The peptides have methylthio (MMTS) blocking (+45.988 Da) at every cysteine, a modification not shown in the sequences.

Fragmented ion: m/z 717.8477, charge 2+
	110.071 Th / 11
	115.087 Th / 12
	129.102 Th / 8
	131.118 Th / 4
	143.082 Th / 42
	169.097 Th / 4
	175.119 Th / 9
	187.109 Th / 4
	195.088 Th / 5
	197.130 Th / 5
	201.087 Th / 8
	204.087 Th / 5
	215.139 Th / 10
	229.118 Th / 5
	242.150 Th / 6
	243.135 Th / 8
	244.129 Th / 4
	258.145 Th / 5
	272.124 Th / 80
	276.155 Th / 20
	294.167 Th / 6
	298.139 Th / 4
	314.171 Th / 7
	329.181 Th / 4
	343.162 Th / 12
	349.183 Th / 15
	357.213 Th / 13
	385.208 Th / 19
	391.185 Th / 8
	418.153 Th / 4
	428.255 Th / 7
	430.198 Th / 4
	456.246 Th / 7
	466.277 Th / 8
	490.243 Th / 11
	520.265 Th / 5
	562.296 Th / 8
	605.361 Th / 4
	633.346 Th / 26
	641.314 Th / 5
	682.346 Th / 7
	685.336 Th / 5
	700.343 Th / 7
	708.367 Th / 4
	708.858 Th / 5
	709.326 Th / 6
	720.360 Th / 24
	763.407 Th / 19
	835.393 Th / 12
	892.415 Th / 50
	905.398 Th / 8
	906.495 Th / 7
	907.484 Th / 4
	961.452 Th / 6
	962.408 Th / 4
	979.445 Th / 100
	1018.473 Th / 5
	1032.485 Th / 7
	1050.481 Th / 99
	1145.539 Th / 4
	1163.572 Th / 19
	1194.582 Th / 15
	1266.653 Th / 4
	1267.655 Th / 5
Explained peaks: a2 = 115.09 | b2 = 143.08 | internal VS-H2O = 169.10 | y1 = 175.12 | internal VS = 187.11 | internal AE = 201.09 | internal EI-CO = 215.14 | internal EI = 243.14 | a3 = 244.13 | b3 = 272.12 | internal AEI = 314.17 | internal IASG = 329.18 | y3 = 349.18 | a4 = 357.21 | b4 = 385.21 | b5 = 456.25 | y5 = 562.30 | precursor-NH3(2+) = 709.33 | y7 = 720.36 | y8 = 835.39 | y9 = 892.42 | y10 = 979.45 | y11 = 1050.48 | y12 = 1163.57
Potential peptides:
- AAEIASGDSANVSSR (99%)
Theoretical neutral mass: 1433.6746 Da
Bonds covered: 10 of 14
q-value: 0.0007
Protein's organism: Rattus norvegicus

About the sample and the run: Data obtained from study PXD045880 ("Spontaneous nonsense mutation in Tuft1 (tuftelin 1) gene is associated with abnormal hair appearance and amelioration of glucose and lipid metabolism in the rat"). Biological source: Rattus norvegicus. Sample conditions: strain: BXH6 recombinant inbred; material: liver; genotype: Tuft1 nonsense mutant. Digestion protease: trypsin. The peptide ions were fragmented by HCD; the mass spectrometer was Orbitrap Exploris 480.